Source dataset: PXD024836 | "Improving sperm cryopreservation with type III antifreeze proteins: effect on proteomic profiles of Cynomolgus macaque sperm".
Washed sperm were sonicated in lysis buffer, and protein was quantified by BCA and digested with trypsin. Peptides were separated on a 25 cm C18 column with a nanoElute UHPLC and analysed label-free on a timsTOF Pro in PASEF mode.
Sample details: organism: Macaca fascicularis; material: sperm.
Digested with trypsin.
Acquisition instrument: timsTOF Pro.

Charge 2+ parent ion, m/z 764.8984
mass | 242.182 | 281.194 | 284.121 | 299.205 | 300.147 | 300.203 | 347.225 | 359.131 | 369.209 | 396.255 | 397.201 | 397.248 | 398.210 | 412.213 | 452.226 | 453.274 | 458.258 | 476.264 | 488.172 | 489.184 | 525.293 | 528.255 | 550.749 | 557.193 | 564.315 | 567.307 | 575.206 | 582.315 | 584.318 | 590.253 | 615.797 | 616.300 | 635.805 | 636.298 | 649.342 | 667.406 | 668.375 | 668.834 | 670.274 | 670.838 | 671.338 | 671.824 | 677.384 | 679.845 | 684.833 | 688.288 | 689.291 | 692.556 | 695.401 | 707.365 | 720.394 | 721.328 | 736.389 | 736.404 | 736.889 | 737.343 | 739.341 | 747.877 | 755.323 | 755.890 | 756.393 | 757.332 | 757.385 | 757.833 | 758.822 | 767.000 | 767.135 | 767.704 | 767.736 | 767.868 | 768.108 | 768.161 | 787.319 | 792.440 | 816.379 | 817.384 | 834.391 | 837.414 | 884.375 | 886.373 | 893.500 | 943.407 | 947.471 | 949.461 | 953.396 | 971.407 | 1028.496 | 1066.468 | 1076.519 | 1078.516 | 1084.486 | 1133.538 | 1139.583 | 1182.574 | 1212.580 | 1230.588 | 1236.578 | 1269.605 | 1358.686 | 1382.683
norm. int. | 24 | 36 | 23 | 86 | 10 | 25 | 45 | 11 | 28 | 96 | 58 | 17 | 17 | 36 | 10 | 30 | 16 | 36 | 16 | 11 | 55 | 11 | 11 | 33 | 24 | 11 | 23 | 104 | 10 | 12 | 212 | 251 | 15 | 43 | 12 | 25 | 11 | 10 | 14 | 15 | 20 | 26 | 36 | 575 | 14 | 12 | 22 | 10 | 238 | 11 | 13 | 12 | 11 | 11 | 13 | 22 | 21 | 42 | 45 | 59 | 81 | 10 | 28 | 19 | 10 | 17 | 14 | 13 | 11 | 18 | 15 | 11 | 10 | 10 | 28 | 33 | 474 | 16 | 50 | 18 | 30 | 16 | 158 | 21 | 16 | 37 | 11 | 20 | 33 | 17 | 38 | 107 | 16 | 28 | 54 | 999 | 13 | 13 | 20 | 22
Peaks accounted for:
242.182: y2-H2O
281.194: b3-H2O
284.121: PGE internal
299.205: b3
347.225: y3
359.131: PTC(+57.02) internal
396.255: b4
397.201: PGEL internal
412.213: KPGE internal
453.274: b5
458.258: y4-H2O
476.264: y4
488.172: PTC(+57.02)E internal
564.315: b6-H2O
575.206: PTC(+57.02)ES internal
582.315: b6
615.797: y11²⁺
616.300: y11²⁺ M+1
636.298: y5
667.406: a7
670.838: y12-H2O²⁺
671.338: y12-NH3²⁺
677.384: b7-H2O
679.845: y12²⁺
688.288: PTC(+57.02)ESL internal
695.401: b7
736.389: y13²⁺
736.889: y13²⁺ M+1
737.343: y6
755.890: p-H2O²⁺
756.393: p-NH3²⁺
816.379: y7-H2O
834.391: y7
893.500: b9
947.471: y8
1076.519: y9
1133.538: y10
1182.574: b11
1212.580: y11-H2O
1230.588: y11
1269.605: b12
1358.686: y12
1382.683: b13
Leading candidate: GLKPGELPTC(+57.02)ESLK [confident]
Formula: C66H113N17O22S; Precursor error: -9.4 ppm; Share of listed intensity explained: 80%; Bonds covered: 13 of 13; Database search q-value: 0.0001; Observed mass: 1527.782 Da; Peptide ends: one end was not made by the enzyme